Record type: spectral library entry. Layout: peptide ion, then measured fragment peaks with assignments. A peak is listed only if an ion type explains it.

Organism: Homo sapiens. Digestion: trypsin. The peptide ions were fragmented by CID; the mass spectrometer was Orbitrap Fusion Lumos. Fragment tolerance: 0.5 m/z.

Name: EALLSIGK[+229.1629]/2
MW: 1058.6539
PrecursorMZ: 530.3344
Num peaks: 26
296.1 3 b3-H2O+
314.2 7 b3+
376.2 21 y1+
377.2 4 y1+ 13C
409.2 8 b4-H2O+
427.2 13 b4+
428.3 5 b4+ 13C
433.3 100 y2+
434.3 11 y2+ 13C
496.2 21 b5-H2O+
497.1 6 b5-H2O+ 13C
514.2 17 b5+
515.1 5 b5+ 13C
521.4 25 precursor-H2O++
546.3 20 y3+
547.3 3 y3+ 13C
609.3 34 b6-H2O+
610.3 9 b6-H2O+ 13C
627.3 26 b6+
628.3 6 b6+ 13C
633.4 34 y4+
634.3 11 y4+ 13C
666.4 6 b7-H2O+
684.3 5 b7+
746.5 10 y5+
747.4 3 y5+ 13C
ID confidence: confident, 99%

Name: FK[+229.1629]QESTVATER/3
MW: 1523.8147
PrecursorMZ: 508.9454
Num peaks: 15
175.1 14 y1+
304.1 8 y2+
317.4 17 b3++
405.2 18 y3+
425.6 19 b5++
466.9 18 b6-H2O++
476.3 100 y4+
505.3 8 b2+
525.5 41 b7++
561.3 13 b8++
575.4 22 y5+
676.4 24 y6+
677.4 12 y6+ 13C
745.4 21 b4-NH3+ or y7-H2O+
763.4 30 y7+
ID confidence: confident, 99%